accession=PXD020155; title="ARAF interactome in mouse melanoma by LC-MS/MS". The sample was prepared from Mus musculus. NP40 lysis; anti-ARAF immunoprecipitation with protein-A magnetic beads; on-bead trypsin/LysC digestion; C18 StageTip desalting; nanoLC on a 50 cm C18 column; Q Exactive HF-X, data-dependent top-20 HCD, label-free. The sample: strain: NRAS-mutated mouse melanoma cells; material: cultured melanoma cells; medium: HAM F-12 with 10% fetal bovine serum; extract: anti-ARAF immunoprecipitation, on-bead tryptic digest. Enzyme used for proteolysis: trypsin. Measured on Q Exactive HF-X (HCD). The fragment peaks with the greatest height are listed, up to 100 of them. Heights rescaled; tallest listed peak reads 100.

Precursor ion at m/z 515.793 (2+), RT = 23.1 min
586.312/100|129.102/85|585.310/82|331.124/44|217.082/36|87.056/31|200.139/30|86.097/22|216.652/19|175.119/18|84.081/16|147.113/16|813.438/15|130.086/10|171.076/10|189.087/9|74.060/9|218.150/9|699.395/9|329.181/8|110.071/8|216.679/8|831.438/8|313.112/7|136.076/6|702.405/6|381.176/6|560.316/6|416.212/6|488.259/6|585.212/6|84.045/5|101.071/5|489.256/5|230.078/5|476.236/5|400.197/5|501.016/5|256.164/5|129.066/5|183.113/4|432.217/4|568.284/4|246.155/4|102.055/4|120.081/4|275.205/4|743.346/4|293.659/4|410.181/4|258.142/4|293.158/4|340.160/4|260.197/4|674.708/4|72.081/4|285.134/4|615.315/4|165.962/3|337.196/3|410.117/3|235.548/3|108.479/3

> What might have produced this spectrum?
  AKELIEEAK, probability 98%

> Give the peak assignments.
84.045 → immonium E-H2O
84.081 → immonium K-NH3
86.097 → immonium L/I
102.055 → immonium E
129.102 → y1-H2O
130.086 → y1-NH3
147.113 → y1
183.113 → b2-NH3
200.139 → b2
218.150 → y2
329.181 → b3
476.236 → y4
702.405 → y6
813.438 → b7
831.438 → y7

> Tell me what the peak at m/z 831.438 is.
That peak, m/z 831.438, is y7: the last 7 residues (ELIEEAK), charge 1+.